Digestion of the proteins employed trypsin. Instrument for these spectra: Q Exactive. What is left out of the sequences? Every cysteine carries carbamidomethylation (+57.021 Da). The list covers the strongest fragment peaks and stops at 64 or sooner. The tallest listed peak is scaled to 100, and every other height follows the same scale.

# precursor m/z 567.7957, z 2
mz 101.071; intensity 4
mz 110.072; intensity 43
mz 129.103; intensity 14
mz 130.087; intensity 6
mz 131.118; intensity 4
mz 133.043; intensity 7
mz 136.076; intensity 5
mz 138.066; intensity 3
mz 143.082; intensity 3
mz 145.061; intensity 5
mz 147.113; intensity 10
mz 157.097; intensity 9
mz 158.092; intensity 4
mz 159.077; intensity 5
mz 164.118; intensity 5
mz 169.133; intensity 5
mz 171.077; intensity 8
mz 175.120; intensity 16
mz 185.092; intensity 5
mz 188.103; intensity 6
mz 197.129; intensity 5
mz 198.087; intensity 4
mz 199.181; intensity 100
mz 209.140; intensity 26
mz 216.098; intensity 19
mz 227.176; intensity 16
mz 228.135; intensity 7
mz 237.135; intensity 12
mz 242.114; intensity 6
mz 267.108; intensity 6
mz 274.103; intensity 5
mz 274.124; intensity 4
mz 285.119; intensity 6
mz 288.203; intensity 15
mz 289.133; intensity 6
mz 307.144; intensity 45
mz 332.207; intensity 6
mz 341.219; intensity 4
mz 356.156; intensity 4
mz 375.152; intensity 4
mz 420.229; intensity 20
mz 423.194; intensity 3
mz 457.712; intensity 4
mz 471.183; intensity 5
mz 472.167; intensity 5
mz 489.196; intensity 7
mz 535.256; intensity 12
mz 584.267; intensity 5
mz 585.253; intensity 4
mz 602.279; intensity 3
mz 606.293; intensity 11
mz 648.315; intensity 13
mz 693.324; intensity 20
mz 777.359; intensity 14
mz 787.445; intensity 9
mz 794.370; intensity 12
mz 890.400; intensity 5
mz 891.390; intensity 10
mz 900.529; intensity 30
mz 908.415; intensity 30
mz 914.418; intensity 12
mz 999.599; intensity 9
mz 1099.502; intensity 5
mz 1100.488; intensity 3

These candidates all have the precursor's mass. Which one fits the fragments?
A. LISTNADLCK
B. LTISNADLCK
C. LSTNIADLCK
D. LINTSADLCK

D (LINTSADLCK).

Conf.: very strong, 99%
Ion assignments: y1+ at 147.113 | y2+ at 307.144 | y3+ at 420.229 | y4+ at 535.256 | y5+ at 606.293 | y6+ at 693.324 | y7+ at 794.370 | y8+ at 908.415 | b2+ at 227.176 | b3+ at 341.219 | y1-H2O+ at 129.103 | y1-NH3+ at 130.087 | y2-H2O+ at 289.133 | y8-H2O+ at 890.400 | y8-NH3+ at 891.390 | a2+ at 199.181 | int SA at 159.077 | int NT-CO at 188.103 | int NT-H2O at 198.087 | int NT at 216.098 | int IN at 228.135 | int SAD at 274.103 | int LC at 274.124 | int TSAD at 375.152 | imm C(cam) at 133.043